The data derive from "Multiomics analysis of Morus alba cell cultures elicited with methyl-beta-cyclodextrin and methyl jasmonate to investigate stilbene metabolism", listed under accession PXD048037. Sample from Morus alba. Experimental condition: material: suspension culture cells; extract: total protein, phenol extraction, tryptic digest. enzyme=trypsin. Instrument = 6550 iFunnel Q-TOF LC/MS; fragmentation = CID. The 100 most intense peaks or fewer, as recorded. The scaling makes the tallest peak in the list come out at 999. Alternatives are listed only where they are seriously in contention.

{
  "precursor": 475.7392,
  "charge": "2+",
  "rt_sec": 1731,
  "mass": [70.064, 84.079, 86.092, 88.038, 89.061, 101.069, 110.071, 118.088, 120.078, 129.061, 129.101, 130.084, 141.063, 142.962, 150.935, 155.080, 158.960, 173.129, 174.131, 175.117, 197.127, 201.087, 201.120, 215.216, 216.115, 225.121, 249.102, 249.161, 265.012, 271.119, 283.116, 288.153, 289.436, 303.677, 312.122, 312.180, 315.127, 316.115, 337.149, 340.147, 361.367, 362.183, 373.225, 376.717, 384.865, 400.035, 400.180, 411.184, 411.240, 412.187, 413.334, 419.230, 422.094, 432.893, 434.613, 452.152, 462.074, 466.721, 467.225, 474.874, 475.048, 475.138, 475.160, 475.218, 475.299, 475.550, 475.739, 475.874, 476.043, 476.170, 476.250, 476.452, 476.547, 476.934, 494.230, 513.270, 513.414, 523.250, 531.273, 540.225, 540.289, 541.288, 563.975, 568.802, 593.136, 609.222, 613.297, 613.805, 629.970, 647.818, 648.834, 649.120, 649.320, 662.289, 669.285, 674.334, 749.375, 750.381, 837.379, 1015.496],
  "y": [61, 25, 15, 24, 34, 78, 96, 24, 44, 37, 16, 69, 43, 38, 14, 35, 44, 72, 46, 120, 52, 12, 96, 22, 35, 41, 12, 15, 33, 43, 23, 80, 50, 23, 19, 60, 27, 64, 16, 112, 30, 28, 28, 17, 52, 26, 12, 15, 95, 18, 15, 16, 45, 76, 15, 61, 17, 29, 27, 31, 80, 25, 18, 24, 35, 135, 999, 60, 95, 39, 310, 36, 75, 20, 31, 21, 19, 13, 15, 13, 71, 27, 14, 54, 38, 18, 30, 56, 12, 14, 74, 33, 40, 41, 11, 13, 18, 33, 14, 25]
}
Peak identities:
  175.117 y1 +R
  411.240 y3 +VH
  540.289 y4 +E
  225.121 b2 +(pyro)-QL
  340.147 b3 +D
  411.184 b4 +A
  540.225 b5 +E
  197.127 a2
  88.038 immonium D
  101.069 immonium Q
  110.071 immonium H
  541.288 y4 iso1
Leading candidate: (pyro)-QLDAEVHR - 99%
Calculated monoisotopic mass: 949.4617 Da; Cleavages seen: 5 of 7; Protein: 60S ribosomal protein L5 (L484_020380, W9RF78)